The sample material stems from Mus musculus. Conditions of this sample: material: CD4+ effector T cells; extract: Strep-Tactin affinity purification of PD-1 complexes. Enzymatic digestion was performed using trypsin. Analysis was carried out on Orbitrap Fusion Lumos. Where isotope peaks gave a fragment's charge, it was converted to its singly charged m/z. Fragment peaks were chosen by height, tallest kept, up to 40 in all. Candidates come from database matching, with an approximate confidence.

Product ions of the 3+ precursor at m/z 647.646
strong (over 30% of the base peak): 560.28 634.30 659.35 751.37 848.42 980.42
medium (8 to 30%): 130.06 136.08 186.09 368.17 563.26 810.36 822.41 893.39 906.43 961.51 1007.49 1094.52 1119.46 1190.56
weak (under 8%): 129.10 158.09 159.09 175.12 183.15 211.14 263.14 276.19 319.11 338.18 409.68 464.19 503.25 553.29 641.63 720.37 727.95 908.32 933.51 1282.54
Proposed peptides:
1. HKQEDIPISGW[Oxidation]AVEC[Carbamidomethyl]R (90%)
Modified residues: oxidation on W11 and carbamidomethylation on C15
Calculated mass: 1939.9210 Da
Explained intensity: 47%
Bond coverage: 9 of 15
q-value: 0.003
Species: Mus musculus
Neutral mass: 1939.916 Da
Order not shown by the fragments: H1-I6, E14-C15
Matched peaks:
158.09 → y1-NH3
159.09 → imm W
175.12 → y1
183.15 → int IP-CO
211.14 → int IP
409.68 → y6-H2O++
464.19 → y3
553.29 → b10++
563.26 → y4
634.30 → y5
751.37 → b6
848.42 → b7
893.39 → y7
933.51 → a8
961.51 → b8
980.42 → y8
1190.56 → y10